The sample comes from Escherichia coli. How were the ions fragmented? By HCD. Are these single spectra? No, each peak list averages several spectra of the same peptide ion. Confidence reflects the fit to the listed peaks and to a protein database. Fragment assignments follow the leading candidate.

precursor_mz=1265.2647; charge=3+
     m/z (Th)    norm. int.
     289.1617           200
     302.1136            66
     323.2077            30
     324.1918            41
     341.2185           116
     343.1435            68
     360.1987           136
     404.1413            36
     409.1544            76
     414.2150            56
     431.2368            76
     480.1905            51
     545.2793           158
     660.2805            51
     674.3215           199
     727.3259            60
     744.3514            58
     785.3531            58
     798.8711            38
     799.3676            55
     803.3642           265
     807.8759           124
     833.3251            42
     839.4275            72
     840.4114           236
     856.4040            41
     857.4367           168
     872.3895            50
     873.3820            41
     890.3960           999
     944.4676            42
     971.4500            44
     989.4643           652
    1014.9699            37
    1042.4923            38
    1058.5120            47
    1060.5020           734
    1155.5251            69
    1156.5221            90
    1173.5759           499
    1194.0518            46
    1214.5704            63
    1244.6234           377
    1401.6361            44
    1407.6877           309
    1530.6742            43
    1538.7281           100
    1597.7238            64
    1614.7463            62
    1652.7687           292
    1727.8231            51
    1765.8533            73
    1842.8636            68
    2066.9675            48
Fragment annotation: 289.1617 [y3 +GGR]; 360.1987 [y4 +A]; 431.2368 [y5 +A]; 545.2793 [y6 +N]; 674.3215 [y7 +E]; 803.3642 [y8 +E]; 890.3960 [y9 +S]; 989.4643 [y10 +V]; 1060.5020 [y11 +A]; 1244.6234 [y13 +AL]; 1407.6877 [y14 +Y]; 1538.7281 [y15 +M]; 1652.7687 [y16 +N]; 1765.8533 [y17 +I]; 2066.9675 [y19 +DW]; 341.2185 [b3 +QLV]; 744.3514 [b7]; 857.4367 [b8 +I]; 944.4676 [b9 +S]; 1058.5120 [b10 +N]; 1401.6361 [b13 +DPM]; 1614.7463 [b15 +NV]; 1727.8231 [b16 +I]; 1842.8636 [b17 +D]; 785.3531 [y8-H2O]; 872.3895 [y9-H2O]; 971.4500 [y10-H2O]; 1042.4923 [y11-H2O]; 323.2077 [b3-H2O]; 324.1918 [b3-NH3]; 727.3259 [b7-NH3]; 839.4275 [b8-H2O]; 840.4114 [b8-NH3]; 1155.5251 [b11-H2O]; 1156.5221 [b11-NH3]; 1597.7238 [b15-NH3]; 302.1136 [internal DW]; 343.1435 [internal PMN]; 404.1413 [internal SSDN]; 409.1544 [internal NMY]; 414.2150 [internal WIN]; 480.1905 [internal NMYA]; 873.3820 [y9-H2O isotope]
Potential peptides:
- QLVSSDNISNDPMNVIDWINMYALAVSEENAAGGR - 0.99
Modified residues: none
Formula: C161H253N45O57S2
Theoretical neutral mass: 3792.7723 Da
Bond coverage: 23 of 34
Protein's organism: Escherichia coli